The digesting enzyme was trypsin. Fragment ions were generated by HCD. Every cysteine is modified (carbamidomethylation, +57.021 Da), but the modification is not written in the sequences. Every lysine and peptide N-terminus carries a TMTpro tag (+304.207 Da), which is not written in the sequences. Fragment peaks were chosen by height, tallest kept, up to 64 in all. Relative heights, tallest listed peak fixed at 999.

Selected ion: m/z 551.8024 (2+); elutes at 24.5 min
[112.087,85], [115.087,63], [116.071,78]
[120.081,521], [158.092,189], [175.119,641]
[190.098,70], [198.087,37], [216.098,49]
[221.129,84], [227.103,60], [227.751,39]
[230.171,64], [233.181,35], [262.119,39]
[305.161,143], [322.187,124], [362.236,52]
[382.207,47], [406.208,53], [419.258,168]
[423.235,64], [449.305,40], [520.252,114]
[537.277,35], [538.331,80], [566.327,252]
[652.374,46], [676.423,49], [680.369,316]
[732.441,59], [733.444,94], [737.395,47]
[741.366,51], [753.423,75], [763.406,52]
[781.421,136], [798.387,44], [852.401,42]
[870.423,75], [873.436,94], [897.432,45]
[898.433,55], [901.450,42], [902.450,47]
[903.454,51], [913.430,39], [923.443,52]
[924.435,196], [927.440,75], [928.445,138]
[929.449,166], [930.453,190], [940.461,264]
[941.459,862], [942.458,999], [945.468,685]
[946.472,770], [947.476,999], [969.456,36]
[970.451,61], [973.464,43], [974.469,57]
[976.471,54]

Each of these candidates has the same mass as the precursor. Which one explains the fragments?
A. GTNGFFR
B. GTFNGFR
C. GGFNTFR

Choice C, GGFNTFR. b and y ion matches: 5 for A, 5 for B and 10 for C.

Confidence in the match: confident
Annotated peaks: 175.119 -> y1 +R, 322.187 -> y2 +F, 423.235 -> y3 +T, 537.277 -> y4 +N, 741.366 -> y6 +GF, 362.236 -> b1 +G, 419.258 -> b2 +G, 566.327 -> b3 +F, 680.369 -> b4 +N, 781.421 -> b5 +T, 158.092 -> y1-17, 305.161 -> y2-17, 406.208 -> y3-17, 520.252 -> y4-17, 763.406 -> b5-18, 538.331 -> a3, 652.374 -> a4, 753.423 -> a5, 112.087 -> immonium R-17, 120.081 -> immonium F